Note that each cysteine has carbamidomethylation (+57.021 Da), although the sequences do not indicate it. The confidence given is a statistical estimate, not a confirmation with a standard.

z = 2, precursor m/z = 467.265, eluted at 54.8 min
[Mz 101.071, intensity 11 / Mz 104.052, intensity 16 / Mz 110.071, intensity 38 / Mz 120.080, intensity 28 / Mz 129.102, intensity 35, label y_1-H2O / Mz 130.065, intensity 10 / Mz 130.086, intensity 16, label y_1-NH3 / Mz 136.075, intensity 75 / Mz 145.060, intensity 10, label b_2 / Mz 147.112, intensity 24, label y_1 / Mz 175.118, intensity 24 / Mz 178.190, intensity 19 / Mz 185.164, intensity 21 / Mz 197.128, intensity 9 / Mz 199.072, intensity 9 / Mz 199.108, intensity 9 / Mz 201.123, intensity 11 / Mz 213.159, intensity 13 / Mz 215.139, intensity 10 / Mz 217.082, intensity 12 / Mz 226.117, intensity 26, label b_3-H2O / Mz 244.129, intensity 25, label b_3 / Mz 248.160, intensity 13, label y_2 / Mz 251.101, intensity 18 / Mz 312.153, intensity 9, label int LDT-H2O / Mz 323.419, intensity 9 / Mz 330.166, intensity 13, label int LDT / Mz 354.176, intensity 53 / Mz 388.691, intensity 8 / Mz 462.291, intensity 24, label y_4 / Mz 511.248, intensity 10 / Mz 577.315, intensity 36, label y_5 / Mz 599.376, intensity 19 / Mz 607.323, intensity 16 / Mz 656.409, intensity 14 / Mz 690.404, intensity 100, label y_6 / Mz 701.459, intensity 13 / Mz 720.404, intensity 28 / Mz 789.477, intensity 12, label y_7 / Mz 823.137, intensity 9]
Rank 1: SGVLDTLTK (firm, 99%)
Molecular formula: C40H72N10O15 | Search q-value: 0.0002 | Protein match: c-Myc-binding protein (MYCBP, Q99417) | Protein's organism: Homo sapiens | Observed mass: 932.515 Da

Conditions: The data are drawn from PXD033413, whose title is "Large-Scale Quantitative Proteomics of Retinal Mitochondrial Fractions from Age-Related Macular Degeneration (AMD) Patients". The origin of the sample is Homo sapiens. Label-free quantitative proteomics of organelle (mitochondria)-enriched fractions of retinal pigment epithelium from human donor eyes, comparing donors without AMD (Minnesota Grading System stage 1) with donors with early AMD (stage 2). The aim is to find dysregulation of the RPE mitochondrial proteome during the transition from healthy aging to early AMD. The sample: material: retinal pigment epithelium, organelle-enriched fraction; clinical group: early AMD (Minnesota Grading System stage 2). The peptides result from digestion with trypsin. MS used: Orbitrap Fusion Lumos.